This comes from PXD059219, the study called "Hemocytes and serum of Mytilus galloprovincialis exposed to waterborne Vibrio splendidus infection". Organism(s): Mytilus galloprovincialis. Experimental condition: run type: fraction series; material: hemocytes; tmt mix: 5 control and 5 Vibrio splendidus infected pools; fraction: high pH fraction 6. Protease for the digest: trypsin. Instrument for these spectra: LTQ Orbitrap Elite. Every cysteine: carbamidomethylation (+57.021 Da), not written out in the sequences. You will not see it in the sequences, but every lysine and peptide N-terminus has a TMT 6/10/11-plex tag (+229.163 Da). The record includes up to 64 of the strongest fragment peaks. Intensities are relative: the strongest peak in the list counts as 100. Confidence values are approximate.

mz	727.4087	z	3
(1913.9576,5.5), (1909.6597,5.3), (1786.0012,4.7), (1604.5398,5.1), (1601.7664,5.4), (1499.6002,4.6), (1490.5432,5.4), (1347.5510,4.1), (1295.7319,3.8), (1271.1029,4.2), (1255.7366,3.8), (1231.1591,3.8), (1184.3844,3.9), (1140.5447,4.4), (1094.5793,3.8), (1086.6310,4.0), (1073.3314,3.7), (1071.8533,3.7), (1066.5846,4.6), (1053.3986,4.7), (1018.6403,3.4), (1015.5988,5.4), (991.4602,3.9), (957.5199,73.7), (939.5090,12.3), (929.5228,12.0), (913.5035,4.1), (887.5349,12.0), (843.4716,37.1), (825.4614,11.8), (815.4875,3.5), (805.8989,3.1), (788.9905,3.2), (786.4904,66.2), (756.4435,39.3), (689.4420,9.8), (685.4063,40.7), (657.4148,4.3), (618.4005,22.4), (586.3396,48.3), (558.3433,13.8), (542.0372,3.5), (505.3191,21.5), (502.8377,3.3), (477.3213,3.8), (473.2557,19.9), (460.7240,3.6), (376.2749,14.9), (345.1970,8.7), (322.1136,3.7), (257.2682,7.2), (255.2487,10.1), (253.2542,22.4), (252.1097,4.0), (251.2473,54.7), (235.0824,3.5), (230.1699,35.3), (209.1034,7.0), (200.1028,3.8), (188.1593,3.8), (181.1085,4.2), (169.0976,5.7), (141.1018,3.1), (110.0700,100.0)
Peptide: DQLVASNHAQTPAIEK 99%
PTMs: only the fixed ones
Mass error: +1.8 ppm
Intensity explained: 75%
Protein: Spectrin alpha (MGAL_10B045158, A0A8B6D810)
Position in protein: 1998-2013
Species: Mytilus galloprovincialis
Measured neutral mass: 2179.204 Da
Residues whose order the peaks leave open: none
Ions assigned: immonium H at 110.0700; internal PA-CO at 141.1018; internal PA at 169.0976; internal HA-CO at 181.1085; internal AQ at 200.1028; internal HA at 209.1034; cleaved tag at 230.1699; internal NH at 252.1097; b1 at 345.1970; y1 at 376.2749; b2 at 473.2557; y2 at 505.3191; a3 at 558.3433; b3 at 586.3396; y3 at 618.4005; a4 at 657.4148; b4 at 685.4063; y4 at 689.4420; b5 at 756.4435; y5 at 786.4904; b6-H2O at 825.4614; b6 at 843.4716; y6 at 887.5349; a7 at 929.5228; b7-H2O at 939.5090; b7 at 957.5199; y7 at 1015.5988; a8 at 1066.5846; y8 at 1086.6310; b8 at 1094.5793